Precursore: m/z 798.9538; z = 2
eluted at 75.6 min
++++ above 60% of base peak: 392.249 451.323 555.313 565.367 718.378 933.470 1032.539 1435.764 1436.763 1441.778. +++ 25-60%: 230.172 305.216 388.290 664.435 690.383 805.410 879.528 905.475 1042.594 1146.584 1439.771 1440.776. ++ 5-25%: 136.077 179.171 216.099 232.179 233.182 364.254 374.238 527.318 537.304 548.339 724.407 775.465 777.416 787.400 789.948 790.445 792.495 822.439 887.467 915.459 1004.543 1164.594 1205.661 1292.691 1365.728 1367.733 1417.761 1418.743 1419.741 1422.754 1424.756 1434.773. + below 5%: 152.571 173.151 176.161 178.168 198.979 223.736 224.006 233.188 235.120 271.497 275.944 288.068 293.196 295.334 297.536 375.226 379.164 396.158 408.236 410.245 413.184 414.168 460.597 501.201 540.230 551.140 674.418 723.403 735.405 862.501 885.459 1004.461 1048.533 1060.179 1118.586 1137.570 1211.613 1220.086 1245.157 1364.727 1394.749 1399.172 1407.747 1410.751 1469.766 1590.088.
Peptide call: [TMTpro]-SYYSQVNK[TMTpro] (very strong)
Modifications: a TMTpro tag on the N-terminus and a TMTpro tag on K8
Elemental formula: C60[13C]14H115N13[15N]4O21
Calculated mass: 1595.8805 Da
Error: +7.9 ppm
Explained intensity: 58%
Cleavages seen: 7 of 7
Taxon: Mus musculus
Measured neutral mass: 1595.893 Da
Stretches of unproven order: none
Peak identities:
ion	m/z
y1	451.32
y2	565.37
y3	664.44
y4	792.50
y5	879.53
y6	1042.59
y7	1205.66
b1	392.25
b2	555.31
b3	718.38
b4	805.41
b5	933.47
b6	1032.54
b7	1146.58
y2-NH3	548.34
y4-NH3	775.47
y5-NH3	862.50
b2-H2O	537.30
b4-H2O	787.40
b5-H2O	915.46
a1	364.25
a2	527.32
a3	690.38
a4	777.42
a5	905.48
a6	1004.54
a7	1118.59
precursor-H2O^2+	789.95
precursor-NH3^2+	790.45
internal SQ	216.10
internal YSQ	379.16
internal YYS-H2O	396.16
internal YYS	414.17
imm. Y	136.08
tag ion	305.22

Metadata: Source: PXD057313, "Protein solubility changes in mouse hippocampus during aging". The sample is from Mus musculus. The digestion used trypsin. Spectra from Orbitrap Exploris 480, fragmentation method HCD.